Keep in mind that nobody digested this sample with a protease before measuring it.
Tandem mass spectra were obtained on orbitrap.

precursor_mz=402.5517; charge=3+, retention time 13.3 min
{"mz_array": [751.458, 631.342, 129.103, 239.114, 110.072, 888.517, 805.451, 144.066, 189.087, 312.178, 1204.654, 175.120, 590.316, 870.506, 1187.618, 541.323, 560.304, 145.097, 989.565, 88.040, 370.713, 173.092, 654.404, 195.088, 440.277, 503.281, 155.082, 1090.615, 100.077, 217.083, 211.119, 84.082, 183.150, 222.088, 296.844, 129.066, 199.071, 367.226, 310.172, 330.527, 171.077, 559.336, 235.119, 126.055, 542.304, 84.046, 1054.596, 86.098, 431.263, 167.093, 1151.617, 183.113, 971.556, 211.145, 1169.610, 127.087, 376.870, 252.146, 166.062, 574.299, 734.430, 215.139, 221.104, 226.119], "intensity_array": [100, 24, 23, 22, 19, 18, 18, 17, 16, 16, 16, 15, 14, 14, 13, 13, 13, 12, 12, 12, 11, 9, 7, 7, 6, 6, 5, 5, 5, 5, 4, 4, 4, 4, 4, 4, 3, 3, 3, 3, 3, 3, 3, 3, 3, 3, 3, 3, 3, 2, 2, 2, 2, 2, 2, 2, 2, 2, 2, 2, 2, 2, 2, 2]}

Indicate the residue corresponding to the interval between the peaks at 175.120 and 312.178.
The gap comes to 137.058. The residue that fits is histidine (H), residue mass 137.059.

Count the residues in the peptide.
10 residues in total.

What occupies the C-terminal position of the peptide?
Residue: arginine (R).

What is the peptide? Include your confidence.
DTTHPLTKHR
P(correct): 0.99

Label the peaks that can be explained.
175.120 (y_1+), 312.178 (y_2+), 440.277 (y_3+), 541.323 (y_4+), 654.404 (y_5+), 751.458 (y_6+), 888.517 (y_7+), 296.844 (y_7+++), 989.565 (y_8+), 330.527 (y_8+++), 1090.615 (y_9+), 217.083 (b_2+), 734.430 (y_6-NH3+), 367.226 (y_6-H2O++), 870.506 (y_7-H2O+), 971.556 (y_8-H2O+), 199.071 (b_2-H2O+), 88.040 (a_1+), 189.087 (a_2+), 183.150 (int. PL-CO), 211.119 (int. TH-CO), 211.145 (int. PL), 215.139 (int. LT), 221.104 (int. TH-H2O), 235.119 (int. HP), 239.114 (int. TH), 84.082 (K-NH3 immonium), 86.098 (L/I immonium), 110.072 (H immonium)